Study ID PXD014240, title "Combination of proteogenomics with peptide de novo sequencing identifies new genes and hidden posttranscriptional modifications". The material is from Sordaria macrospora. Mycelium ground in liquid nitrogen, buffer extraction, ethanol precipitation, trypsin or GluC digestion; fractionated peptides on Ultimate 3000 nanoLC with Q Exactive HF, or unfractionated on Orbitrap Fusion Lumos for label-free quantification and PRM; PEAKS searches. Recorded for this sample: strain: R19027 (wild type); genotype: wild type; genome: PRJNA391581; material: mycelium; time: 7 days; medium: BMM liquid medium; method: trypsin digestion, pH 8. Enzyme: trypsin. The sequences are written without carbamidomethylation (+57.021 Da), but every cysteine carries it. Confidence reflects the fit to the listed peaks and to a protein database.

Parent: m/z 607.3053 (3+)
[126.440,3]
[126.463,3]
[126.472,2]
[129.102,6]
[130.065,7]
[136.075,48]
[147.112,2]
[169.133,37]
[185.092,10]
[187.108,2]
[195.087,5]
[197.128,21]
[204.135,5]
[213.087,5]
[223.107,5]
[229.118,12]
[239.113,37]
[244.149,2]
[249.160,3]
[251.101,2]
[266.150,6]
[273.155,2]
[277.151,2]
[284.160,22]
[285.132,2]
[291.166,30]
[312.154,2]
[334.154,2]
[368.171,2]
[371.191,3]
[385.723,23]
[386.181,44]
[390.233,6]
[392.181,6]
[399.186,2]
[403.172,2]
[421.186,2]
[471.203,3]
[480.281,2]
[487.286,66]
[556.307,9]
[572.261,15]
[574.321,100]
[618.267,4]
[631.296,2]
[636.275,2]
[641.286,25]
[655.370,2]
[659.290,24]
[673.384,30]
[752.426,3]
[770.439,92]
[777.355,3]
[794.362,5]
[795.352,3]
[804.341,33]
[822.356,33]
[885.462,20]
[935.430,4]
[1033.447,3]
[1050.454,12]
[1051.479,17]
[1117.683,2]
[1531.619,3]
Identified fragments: y(6) at 574.32, y(8) at 770.44, y(5) at 487.29, imm(Y) at 136.08, b(3) at 386.18, internal-PV-CO at 169.13, b(2) at 239.11, b(6) at 822.36, b(6)-H2O at 804.34, y(3) at 291.17, y(7) at 673.38, b(5)-H2O at 641.29, b(5) at 659.29, y(8)²⁺ at 385.72, internal-PVS at 284.16, internal-PV at 197.13, y(9) at 885.46, b(4) at 572.26, b(8) at 1050.45, internal-LD at 229.12, internal-SP at 185.09, y(6)-H2O at 556.31, internal-PVS-H2O at 266.15, internal-YLD at 392.18, y(1)-H2O at 129.10, y(4) at 390.23, internal-SY-CO at 223.11, internal-DP at 213.09, y(2) at 204.14, a(6) at 794.36, b(7) at 935.43, internal-SPVS at 371.19, internal-YL-CO at 249.16, y(8)-H2O at 752.43, y(1) at 147.11, internal-PVSPV at 480.28, internal-DPV at 312.15, internal-YL at 277.15, internal-FWS at 421.19, y(5)²⁺ at 244.15, y(2)-NH3 at 187.11, internal-FW at 334.15, a(5) at 631.30, y(3)-H2O at 273.16, internal-HF at 285.13, internal-DPVS at 399.19, internal-SY at 251.10, b(3)-H2O at 368.17, y(7)-H2O at 655.37
Leading candidate: THFWSYLDPVSPVSGK (prob. 0.99)
Formula: C86H122N20O24
Theoretical neutral mass: 1818.8941 Da
Mass error: -0.0 ppm
Share of listed intensity explained: 93%
Source protein: Uncharacterized protein (SMACR_03236, A0A8S9A1E8)
Position in protein: 165-180
Organism: Sordaria macrospora
Neutral mass: 1818.894 Da